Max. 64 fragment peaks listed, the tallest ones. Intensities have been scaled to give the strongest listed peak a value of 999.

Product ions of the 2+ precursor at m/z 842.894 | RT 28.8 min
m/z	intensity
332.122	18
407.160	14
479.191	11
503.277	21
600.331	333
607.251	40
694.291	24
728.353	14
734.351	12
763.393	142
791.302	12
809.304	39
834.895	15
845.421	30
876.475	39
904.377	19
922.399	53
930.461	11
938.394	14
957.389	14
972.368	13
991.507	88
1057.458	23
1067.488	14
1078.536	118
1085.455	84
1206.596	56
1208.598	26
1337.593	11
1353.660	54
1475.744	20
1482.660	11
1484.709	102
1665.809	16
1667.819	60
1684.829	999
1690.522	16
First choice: AEMFQSDIYPPTTGK (prob. 0.99)
Formula: C75H113N17O25S; Calculated mass: 1683.7814 Da; Share of listed intensity explained: 50%; Bond coverage: 9 of 14; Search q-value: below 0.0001; Protein: Coronin (PDIGIT_LOCUS10361, A0A9W4XX81); Location: 360-374; Measured neutral mass: 1683.773 Da
Peak identities:
332.122	18	b3
407.160	14	unassigned
479.191	11	b4
503.277	21	y5
600.331	333	y6
607.251	40	b5
694.291	24	b6
728.353	14	unassigned
734.351	12	y13-NH3++
763.393	142	y7
791.302	12	b7-H2O
809.304	39	b7
834.895	15	unassigned
845.421	30	unassigned
876.475	39	y8
904.377	19	b8-H2O
922.399	53	b8
930.461	11	unassigned
938.394	14	unassigned
957.389	14	unassigned
972.368	13	unassigned
991.507	88	y9
1057.458	23	a9
1067.488	14	unassigned
1078.536	118	y10
1085.455	84	b9
1206.596	56	y11
1208.598	26	unassigned
1337.593	11	unassigned
1353.660	54	y12
1475.744	20	unassigned
1482.660	11	unassigned
1484.709	102	y13
1665.809	16	unassigned
1667.819	60	unassigned
1684.829	999	unassigned
1690.522	16	unassigned

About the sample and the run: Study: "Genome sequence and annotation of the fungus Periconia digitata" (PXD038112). The sample was sourced from Periconia digitata. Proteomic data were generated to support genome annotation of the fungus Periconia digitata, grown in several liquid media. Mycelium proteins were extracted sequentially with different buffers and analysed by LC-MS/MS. Sample details: strain: Y3 (CNCM I-4278); material: mycelium. Digestion of the proteins employed trypsin. Measurements were performed with timsTOF Pro as the instrument.